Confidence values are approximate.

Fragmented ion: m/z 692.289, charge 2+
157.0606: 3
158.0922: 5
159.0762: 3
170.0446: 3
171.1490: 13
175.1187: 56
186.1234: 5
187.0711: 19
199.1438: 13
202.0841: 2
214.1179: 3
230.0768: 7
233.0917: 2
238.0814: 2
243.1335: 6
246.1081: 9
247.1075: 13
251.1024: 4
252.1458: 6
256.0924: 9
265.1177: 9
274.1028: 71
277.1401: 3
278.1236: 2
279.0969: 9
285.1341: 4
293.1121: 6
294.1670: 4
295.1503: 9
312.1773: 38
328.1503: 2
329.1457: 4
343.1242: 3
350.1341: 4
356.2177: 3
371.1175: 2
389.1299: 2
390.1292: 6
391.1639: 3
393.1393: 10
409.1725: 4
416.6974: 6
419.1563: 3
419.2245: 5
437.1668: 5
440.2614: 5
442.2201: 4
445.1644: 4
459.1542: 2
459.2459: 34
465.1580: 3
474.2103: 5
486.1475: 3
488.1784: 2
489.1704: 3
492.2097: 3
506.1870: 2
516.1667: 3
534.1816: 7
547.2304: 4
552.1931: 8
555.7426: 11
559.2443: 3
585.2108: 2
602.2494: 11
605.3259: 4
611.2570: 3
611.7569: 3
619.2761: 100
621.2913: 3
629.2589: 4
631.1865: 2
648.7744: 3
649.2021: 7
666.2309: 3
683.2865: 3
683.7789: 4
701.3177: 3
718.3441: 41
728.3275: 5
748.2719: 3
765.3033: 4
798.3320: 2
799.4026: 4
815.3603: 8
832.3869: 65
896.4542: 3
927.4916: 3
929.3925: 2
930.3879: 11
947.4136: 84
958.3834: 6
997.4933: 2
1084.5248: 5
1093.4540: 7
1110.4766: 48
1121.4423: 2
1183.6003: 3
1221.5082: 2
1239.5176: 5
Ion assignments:
* 175.12 = y1+
* 312.18 = y2+
* 459.25 = y3+
* 619.28 = y4+
* 718.34 = y5+
* 832.39 = y6+
* 416.70 = y6++
* 947.41 = y7+
* 474.21 = y7++
* 1110.48 = y8+
* 555.74 = y8++
* 1239.52 = y9+
* 648.77 = y10++
* 274.10 = b3+
* 437.17 = b4+
* 552.19 = b5+
* 666.23 = b6+
* 765.30 = b7+
* 158.09 = y1-NH3+
* 294.17 = y2-H2O+
* 295.15 = y2-NH3+
* 442.22 = y3-NH3+
* 602.25 = y4-NH3+
* 701.32 = y5-NH3+
* 815.36 = y6-NH3+
* 930.39 = y7-NH3+
* 1093.45 = y8-NH3+
* 547.23 = y8-NH3++
* 1221.51 = y9-H2O+
* 611.26 = y9-H2O++
* 256.09 = b3-H2O+
* 419.16 = b4-H2O+
* 534.18 = b5-H2O+
* 748.27 = b7-NH3+
* 246.11 = a3+
* 409.17 = a4+
* 683.29 = prec-H2O++
* 683.78 = prec-NH3++
* 159.08 = int. GE-CO
* 186.12 = int. NV-CO
* 187.07 = int. GE
* 214.12 = int. NV
* 230.08 = int. DN
* 251.10 = int. YD-CO
* 265.12 = int. EY-CO
* 279.10 = int. YD
* 285.13 = int. FH
* 293.11 = int. EY
* 329.15 = int. DNV
* 350.13 = int. GEY
* 393.14 = int. YDN
* 445.16 = int. C(cam)FH
* 465.16 = int. GEYD
* 492.21 = int. YDNV
* 611.76 = y9-H2O++ isotope
Suggested sequence: SGEYDNVC(cam)FHR
Reliability: high, 99%
Modified residues: carbamidomethylation on C8 | Elemental formula: C58H82N18O20S | Calculated mass: 1382.5673 Da | Intensity explained: 82% | Bonds covered: 10 of 10 | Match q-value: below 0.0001 | Protein: Peptidyl-prolyl cis-trans isomerase (SPO2234, Q5LR95) | Position in protein: 42-52 | Protein's organism: Ruegeria pomeroyi | Observed mass: 1382.563 Da | Residues whose order the peaks leave open: none
Probable co-eluting peptide: VVVSTYQSVSGAGK/2 at m/z 691.37, with b2+ 199.14, y5+ 419.22, y7+ 605.33, y10+ 997.49, y11+ 1084.52, y12+ 1183.60

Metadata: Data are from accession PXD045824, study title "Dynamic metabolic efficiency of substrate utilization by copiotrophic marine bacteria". Species in the dataset: Alteromonas macleodii and Ruegeria pomeroyi DSS-3. Sample conditions: strain: DSS-3; material: cells; medium: acetate. The protease used was trypsin. Recorded on Orbitrap Fusion.